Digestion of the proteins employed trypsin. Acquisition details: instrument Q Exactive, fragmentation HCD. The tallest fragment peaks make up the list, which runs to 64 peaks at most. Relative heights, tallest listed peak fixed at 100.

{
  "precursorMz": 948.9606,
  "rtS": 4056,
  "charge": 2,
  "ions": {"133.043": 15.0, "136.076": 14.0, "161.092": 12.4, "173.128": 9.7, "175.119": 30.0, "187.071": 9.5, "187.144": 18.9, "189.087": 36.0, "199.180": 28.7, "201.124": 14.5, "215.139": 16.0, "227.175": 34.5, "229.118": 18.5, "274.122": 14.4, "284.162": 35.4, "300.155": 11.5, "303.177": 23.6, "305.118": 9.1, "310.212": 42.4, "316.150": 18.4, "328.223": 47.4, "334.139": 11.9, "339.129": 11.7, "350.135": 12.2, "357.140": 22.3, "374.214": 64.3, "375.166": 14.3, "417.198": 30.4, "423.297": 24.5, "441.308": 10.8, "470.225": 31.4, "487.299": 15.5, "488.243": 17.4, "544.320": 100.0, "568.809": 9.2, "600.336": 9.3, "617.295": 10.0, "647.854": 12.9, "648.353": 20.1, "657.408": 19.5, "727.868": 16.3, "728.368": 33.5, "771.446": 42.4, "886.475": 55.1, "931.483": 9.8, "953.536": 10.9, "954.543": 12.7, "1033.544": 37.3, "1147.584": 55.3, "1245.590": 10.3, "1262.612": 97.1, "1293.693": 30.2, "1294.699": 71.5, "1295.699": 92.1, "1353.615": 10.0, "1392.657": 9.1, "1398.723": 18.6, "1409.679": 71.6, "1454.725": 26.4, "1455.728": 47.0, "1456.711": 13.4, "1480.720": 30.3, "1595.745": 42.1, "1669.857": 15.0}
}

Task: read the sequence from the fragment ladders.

The 2+ precursor ion, m/z 948.9606, has neutral mass 1895.907 Da.

From a start of water plus a proton (19.018), the y ions read from the C-terminal end:
y1 175.119: +156.101 = R
y2 303.177: +128.058 = Q
y3 374.214: +71.037 = A
y4 487.299: +113.085 = L/I
y5 544.320: +57.021 = G
y6 657.408: +113.088 = L/I
y7 771.446: +114.038 = N
y8 886.475: +115.029 = D
y9 1033.544: +147.069 = F
y10 1147.584: +114.040 = N
y11 1262.612: +115.028 = D
y12 1409.679: +147.067 = F
y13 1480.720: +71.041 = A
y14 1595.745: +115.025 = D
Final y -> MH+: 301.17 = residues not identified by this step

b series (read from the N-terminus; start 1.007, a proton):
b2 189.087: +188.080 = a gap that could be G + M, or S + T
b4 417.198: +228.111 = a gap that could be D + L/I, or E + V, or M + P

Between the cleavages of b 189.087 and y 1595.745, by the precursor mass: 113.09 = L/I

From these steps alone: (188.080 Da)LDAFDNFDNLGLAQR. L stands for leucine or isoleucine, which have the same mass.

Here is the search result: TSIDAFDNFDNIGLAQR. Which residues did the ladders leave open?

188.080 = TS (calculated 188.080)
Total: 1895.901 Da calculated, 1895.907 Da from the precursor.

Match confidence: firm
Marked peaks:
161.09	a2
173.13	SI-CO internal
175.12	y1
187.07	DA internal
189.09	b2
201.12	SI internal
229.12	ID internal
284.16	b3-H2O
300.16	IDA internal
303.18	y2
316.15	SID internal
334.14	DAF internal
374.21	y3
417.20	b4
470.23	b5-H2O
487.30	y4
544.32	y5
617.30	b6-H2O
657.41	y6
771.45	y7
886.48	y8
1033.54	y9
1147.58	y10
1245.59	y11-NH3
1262.61	y11
1392.66	y12-NH3
1409.68	y12
1480.72	y13
1595.75	y14